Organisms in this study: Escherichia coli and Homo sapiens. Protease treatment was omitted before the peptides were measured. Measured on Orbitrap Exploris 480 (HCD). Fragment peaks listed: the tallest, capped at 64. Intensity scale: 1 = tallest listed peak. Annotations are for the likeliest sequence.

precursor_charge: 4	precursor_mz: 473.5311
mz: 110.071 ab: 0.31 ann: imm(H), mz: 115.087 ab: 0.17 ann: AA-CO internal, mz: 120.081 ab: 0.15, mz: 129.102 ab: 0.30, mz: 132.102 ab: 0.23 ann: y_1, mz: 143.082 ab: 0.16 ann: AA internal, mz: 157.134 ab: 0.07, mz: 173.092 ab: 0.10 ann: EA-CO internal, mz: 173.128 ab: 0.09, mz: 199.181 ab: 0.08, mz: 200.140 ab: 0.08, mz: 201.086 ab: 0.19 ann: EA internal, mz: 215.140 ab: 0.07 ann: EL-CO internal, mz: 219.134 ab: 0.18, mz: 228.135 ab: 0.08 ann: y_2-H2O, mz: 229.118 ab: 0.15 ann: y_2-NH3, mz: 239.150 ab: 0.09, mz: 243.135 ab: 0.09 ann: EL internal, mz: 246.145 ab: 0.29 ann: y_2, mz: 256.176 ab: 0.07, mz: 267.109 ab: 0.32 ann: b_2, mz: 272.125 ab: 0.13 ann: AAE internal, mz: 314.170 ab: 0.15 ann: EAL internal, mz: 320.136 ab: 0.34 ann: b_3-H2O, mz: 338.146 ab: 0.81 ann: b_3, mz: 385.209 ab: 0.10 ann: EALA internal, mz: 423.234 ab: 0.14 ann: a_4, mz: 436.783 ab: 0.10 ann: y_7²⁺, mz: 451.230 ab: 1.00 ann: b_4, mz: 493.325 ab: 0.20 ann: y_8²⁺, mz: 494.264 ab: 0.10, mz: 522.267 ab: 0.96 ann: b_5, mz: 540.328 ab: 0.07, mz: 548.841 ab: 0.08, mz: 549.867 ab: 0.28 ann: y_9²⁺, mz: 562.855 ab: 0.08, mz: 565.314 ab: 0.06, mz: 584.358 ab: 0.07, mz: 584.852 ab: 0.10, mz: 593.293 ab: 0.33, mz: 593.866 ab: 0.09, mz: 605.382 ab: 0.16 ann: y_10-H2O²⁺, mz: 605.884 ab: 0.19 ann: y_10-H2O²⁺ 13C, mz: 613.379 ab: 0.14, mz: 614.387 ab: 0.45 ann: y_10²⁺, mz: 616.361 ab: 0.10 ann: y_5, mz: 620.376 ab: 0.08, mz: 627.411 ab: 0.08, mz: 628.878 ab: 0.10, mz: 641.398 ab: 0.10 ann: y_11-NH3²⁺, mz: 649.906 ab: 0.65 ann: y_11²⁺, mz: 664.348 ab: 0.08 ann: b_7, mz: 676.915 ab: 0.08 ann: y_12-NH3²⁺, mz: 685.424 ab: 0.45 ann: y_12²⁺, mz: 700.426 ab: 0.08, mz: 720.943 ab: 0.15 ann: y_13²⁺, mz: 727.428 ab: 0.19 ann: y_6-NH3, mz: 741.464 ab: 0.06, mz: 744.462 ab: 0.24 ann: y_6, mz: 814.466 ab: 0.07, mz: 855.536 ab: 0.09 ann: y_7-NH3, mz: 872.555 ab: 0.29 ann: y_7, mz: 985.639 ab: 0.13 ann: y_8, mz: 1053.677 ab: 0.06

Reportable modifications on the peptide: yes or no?
No, none to report.

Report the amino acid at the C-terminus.
Leucine or isoleucine [L/I].

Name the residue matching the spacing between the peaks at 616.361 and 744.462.
gap=128.101; residue=lysine (K); residue mass=128.095

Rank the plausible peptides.
HEALAAAELLKKEKINI
Confidence: 99%

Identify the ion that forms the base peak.
That's b_4 at m/z 451.230, in other words the first 4 residues (HEAL), charge 1+.

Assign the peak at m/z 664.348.
The peak at m/z 664.348 is assigned to b_7, which represents the first 7 residues (HEALAAA), charge 1+.

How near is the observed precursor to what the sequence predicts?
The calculated value is m/z 473.5307, and the resulting error is +0.8 ppm.

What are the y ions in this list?
y1, y2, y5, y6, y7, y8, y9, y10, y11, y12 and y13.